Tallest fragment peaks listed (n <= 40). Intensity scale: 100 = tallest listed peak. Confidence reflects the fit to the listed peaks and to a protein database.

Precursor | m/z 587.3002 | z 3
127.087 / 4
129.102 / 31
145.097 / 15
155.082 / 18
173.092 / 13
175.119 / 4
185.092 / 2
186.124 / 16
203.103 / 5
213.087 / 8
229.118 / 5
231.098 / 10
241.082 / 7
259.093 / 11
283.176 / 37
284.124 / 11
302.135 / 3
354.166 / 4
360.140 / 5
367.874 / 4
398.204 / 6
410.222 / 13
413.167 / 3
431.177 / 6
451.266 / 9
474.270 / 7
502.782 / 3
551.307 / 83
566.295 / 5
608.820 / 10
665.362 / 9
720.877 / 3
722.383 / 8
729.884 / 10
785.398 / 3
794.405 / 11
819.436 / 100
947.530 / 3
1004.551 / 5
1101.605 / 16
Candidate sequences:
1. ATEELDPGKPGVDIYR [very strong]
Molecular formula: C77H122N20O27
Calculated monoisotopic mass: 1758.8788 Da
Error: -0.0 ppm
Matched intensity: 92%
Bonds covered: 13 of 15
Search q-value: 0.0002
Measured neutral mass: 1758.879 Da
Stretches of unproven order: A1-T2, I14-Y15
Fragment ions: [(145.097, "a2"), (155.082, "b2-H2O"), (173.092, "b2"), (175.119, "y1"), (185.092, "int DP-CO"), (186.124, "int GK"), (203.103, "int TE-CO"), (213.087, "int DP"), (229.118, "int LD"), (231.098, "int TE"), (241.082, "int EE-H2O"), (259.093, "int EE"), (283.176, "int PGK"), (284.124, "b3-H2O"), (302.135, "b3"), (360.140, "int TEE"), (398.204, "int DPGK"), (410.222, "y7 2+"), (413.167, "b4-H2O"), (431.177, "b4"), (451.266, "y3"), (474.270, "y8 2+"), (502.782, "y9 2+"), (551.307, "y10 2+"), (566.295, "y4"), (608.820, "y11 2+"), (665.362, "y5"), (720.877, "y13-H2O 2+"), (722.383, "y6"), (729.884, "y13 2+"), (785.398, "y14-H2O 2+"), (794.405, "y14 2+"), (819.436, "y7"), (947.530, "y8"), (1004.551, "y9"), (1101.605, "y10")]

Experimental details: Sample origin: Methylocystis hydrogenophila. Recorded for this sample: strain: SC2; material: cells. Enzyme used for proteolysis: trypsin. Spectra from Q Exactive.